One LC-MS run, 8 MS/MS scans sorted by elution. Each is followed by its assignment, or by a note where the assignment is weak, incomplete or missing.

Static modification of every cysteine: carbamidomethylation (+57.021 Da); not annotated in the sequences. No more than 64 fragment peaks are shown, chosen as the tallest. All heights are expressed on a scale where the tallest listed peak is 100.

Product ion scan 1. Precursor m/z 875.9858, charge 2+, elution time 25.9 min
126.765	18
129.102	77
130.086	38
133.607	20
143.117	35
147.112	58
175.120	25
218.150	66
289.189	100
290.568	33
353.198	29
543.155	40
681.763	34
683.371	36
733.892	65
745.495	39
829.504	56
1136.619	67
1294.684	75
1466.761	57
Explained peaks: 289.189 [y3]; 129.102 [y1-18]; 1294.684 [y14]; 1136.619 [y12]; 218.150 [y2]; 733.892 [y16^2]; 147.112 [y1]; 1466.761 [y16]; 130.086 [y1-17]; 683.371 [y15^2]; 143.117 [a2]
Shortlist:
1. GLITASAGNHAQGVALAAK isolated at M+1 | 90%
Modified residues: none
Share of listed intensity explained: 70%
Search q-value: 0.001
From protein: L-threonine dehydratase catabolic TdcB (ilvA, B0M9W3)

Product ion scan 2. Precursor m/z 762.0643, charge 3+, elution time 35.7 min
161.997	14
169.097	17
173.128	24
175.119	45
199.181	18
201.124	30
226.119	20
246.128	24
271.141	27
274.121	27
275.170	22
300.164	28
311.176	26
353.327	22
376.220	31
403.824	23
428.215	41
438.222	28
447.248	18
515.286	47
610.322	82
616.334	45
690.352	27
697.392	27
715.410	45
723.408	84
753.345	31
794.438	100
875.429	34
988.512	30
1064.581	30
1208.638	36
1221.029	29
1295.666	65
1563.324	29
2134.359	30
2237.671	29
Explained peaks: 794.438 [y7]; 723.408 [y6]; 610.322 [y5]; 1295.666 [y13]; 515.286 [b5]; 715.410 [b7]; 616.334 [b6]; 1208.638 [y12]; 875.429 [b8]; 376.220 [y3]; 1064.581 [y10]; 988.512 [b9]; 201.124 [b2]; 438.222 [b8^2]; 697.392 [b7-18]; 274.121 [internal CI]; 271.141 [internal GNV]; 246.128 [internal CI-28]; 173.128 [a2]; 275.170 [y2]; 447.248 [y4]
Shortlist:
1. SLKDATVCISGSGNVAIYATQK isolated at M+1 | 99%
Modified residues: only the fixed ones
Share of listed intensity explained: 66%
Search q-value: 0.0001
From protein: Glutamate dehydrogenase (ANACAC_03049, B0MHT7)

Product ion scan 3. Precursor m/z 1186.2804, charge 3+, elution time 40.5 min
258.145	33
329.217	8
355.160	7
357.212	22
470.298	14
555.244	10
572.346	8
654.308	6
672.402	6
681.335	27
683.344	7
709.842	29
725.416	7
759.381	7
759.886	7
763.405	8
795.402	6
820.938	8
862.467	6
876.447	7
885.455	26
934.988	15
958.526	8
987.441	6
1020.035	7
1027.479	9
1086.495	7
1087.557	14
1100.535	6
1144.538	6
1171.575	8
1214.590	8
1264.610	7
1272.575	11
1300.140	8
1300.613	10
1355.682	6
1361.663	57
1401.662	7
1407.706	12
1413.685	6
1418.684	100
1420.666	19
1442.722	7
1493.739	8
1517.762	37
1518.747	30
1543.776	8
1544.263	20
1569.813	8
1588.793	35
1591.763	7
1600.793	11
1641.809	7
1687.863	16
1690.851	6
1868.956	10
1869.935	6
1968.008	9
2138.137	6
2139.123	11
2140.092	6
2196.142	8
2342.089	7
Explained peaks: 1418.684 [y13]; 1361.663 [y12]; 1517.762 [y14]; 1588.793 [y15]; 258.145 [b3]; 709.842 [y13^2]; 681.335 [y12^2]; 885.455 [b17^2]; 357.212 [b4]; 1687.863 [y16]; 934.988 [b18^2]; 470.298 [b5]; 1087.557 [b11]; 555.244 [internal PQEAE]; 1868.956 [b18]; 1968.008 [b19]; 1543.776 [y29^2]; 820.938 [b16^2]; 763.405 [y6]; 329.217 [a4]; 958.526 [b10]; 1569.813 [b15]; 1020.035 [b20^2]; 725.416 [b8-18]; 1442.722 [y27^2]; 355.160 [internal PQE]; 876.447 [b17-18^2]; 759.886 [y14^2 13C]; 1264.610 [y11]; 1401.662 [y13-17]; 759.381 [y14^2]; 2138.137 [b21]; 672.402 [b7]; 862.467 [y7]; 654.308 [internal PQEAEV]
Shortlist:
1. SGIVLTTASQEKPQEAEVVAVGPGTDEVKMEVEK isolated at M+1 | 98%
Modified residues: none
Share of listed intensity explained: 68%
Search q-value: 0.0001
From protein: Co-chaperonin GroES (groS, B0MGN9)

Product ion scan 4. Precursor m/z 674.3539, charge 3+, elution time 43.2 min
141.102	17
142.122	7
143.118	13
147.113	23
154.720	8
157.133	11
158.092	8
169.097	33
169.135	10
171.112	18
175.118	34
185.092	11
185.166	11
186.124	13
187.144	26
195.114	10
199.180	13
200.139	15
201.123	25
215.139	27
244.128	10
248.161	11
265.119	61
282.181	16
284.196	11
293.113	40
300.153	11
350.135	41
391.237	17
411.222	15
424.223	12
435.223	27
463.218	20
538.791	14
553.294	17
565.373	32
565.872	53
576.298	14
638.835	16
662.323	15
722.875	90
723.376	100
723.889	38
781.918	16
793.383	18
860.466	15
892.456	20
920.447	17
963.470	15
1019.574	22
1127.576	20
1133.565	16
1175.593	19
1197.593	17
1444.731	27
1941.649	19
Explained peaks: 723.376 [y14^2 13C]; 722.875 [y14^2]; 265.119 [a2]; 350.135 [b3]; 293.113 [b2]; 1444.731 [y14]; 435.223 [a4]; 147.113 [y1]; 463.218 [b4]; 553.294 [y5]; 638.835 [y12^2]; 282.181 [internal IPA]; 411.222 [internal PAIE]; 860.466 [y8]; 576.298 [b5]; 300.153 [internal EGI]; 248.161 [y2]; 284.196 [internal GII]
Shortlist:
1. YEGIIPAIESSHAVAYATK isolated at M+1 | 98%
Modified residues: none
Share of listed intensity explained: 44%
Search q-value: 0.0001
From protein: Tryptophan synthase beta chain (trpB, B0MDJ5)

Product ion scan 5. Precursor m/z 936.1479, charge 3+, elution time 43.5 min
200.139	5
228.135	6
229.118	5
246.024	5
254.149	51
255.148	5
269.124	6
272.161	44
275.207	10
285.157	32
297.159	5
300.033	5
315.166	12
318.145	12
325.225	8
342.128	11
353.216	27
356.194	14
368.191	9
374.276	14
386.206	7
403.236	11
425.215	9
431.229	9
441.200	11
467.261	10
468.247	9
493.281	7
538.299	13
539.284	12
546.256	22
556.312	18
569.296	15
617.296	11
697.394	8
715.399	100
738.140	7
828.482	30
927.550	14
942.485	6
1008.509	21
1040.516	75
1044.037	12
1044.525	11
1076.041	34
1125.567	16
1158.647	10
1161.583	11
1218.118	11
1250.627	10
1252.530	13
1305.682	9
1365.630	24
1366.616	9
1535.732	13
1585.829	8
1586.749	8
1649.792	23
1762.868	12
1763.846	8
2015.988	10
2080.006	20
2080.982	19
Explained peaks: 715.399 [y6]; 1040.516 [y18^2]; 254.149 [b3-18]; 272.161 [b3]; 1076.041 [y19^2]; 285.157 [internal VNA]; 828.482 [y7]; 353.216 [b4-18]; 1649.792 [y14]; 546.256 [internal PGYID]; 1008.509 [y18-64^2]; 2080.006 [y18]; 556.312 [b6]; 1125.567 [y20^2]; 569.296 [internal PEDVK]; 374.276 [y3]; 356.194 [internal NAVA]; 927.550 [y8]; 538.299 [b6-18]; 1762.868 [y15]; 1044.037 [y19-64^2]; 315.166 [internal TVN]; 539.284 [b6-17]; 318.145 [internal PGY]; 342.128 [internal PED]; 441.200 [internal PEDV]; 1218.118 [y22^2]; 467.261 [b5-18]; 275.207 [y2]; 431.229 [internal PGYI]; 468.247 [b5-17]; 697.394 [y6-18]; 386.206 [internal TVNA]; 229.118 [internal ID]
Shortlist:
1. GITVNAVAPGYIDTEM[Oxidation]TEVLPEDVKK isolated at M+1 | 90%
Modified residues: oxidation on M16
Share of listed intensity explained: 73%
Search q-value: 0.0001
From protein: 3-oxoacyl-[acyl-carrier-protein] reductase (fabG, B0MI41)

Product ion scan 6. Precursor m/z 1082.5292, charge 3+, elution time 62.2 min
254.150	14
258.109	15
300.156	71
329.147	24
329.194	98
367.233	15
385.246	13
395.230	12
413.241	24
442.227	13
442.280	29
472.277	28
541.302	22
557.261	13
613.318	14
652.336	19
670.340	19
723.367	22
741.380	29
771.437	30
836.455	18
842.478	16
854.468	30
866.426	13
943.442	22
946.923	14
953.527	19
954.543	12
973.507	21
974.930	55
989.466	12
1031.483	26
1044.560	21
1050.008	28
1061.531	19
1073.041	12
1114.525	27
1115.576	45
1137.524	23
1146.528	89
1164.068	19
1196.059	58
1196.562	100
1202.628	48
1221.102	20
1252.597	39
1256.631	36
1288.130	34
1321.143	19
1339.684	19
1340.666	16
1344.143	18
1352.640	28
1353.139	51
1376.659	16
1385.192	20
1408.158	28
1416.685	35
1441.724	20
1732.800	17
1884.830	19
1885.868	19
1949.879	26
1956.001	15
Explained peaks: 1196.562 [y23^2 13C]; 329.194 [y3]; 1146.528 [y22^2]; 300.156 [b3]; 1196.059 [y23^2]; 974.930 [y19^2]; 1353.139 [y26^2 13C]; 1202.628 [y12]; 1115.576 [y11]; 1252.597 [y24^2]; 1416.685 [y27^2]; 1288.130 [y25^2]; 854.468 [b8]; 771.437 [y7]; 442.280 [y4]; 741.380 [b7]; 1408.158 [y27-17^2]; 1352.640 [y26^2]; 1114.525 [y22-64^2]; 1031.483 [y20^2]; 329.147 [internal QEA]; 413.241 [b4]; 1137.524 [y22-18^2]; 723.367 [b7-18]; 541.302 [b5]; 973.507 [y9]; 1044.560 [y10]; 652.336 [b6-18]; 670.340 [b6]; 1164.068 [y23-64^2]; 953.527 [b9]; 1339.684 [y13]; 836.455 [b8-18]; 1344.143 [y26-17^2]; 842.478 [y8]; 258.109 [internal QE]; 866.426 [y17^2]; 385.246 [a4]; 395.230 [b4-18]
Shortlist:
1. EGIIQEALVETIGCSGM[Oxidation]THSAAMASEILPGR isolated at M+1 | 98%
Modified residues: oxidation on M17
Share of listed intensity explained: 74%
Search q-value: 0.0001
From protein: NIF system FeS cluster assembly NifU N-terminal domain-containing protein (ANACAC_01372, B0MCT0)

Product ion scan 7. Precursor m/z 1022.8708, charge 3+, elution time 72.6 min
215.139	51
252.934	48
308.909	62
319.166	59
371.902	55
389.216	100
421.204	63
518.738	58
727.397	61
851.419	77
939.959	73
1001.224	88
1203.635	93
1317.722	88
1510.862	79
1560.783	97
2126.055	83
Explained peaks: none
Shortlist: no reliable match

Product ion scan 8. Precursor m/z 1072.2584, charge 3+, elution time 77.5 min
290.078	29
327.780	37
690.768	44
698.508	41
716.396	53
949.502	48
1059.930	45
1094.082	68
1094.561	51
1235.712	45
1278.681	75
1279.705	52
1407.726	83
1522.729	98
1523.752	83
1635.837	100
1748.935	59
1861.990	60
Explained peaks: 1635.837 [y14]; 1522.729 [y13]; 1407.726 [y12]; 1278.681 [y11]; 1094.082 [y19^2]; 1861.990 [y16]; 1748.935 [y15]; 716.396 [y6]; 949.502 [y8-17]
Shortlist:
1. VLLAQALFGNPDILLLDEPTNHLDLEAIR isolated at M+1 | 85%
Modified residues: none
Share of listed intensity explained: 60%
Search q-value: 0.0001
From protein: ABC transporter, ATP-binding protein (ANACAC_03662, B0MJ57)

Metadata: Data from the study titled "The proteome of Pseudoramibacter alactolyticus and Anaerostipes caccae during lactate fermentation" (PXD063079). Organisms in this study: Anaerostipes caccae and Pseudoramibacter alactolyticus. Conditions of this sample: material: cells; time: mid-exponential phase. The proteins had been digested by trypsin. Which instrument and fragmentation? Q Exactive and HCD.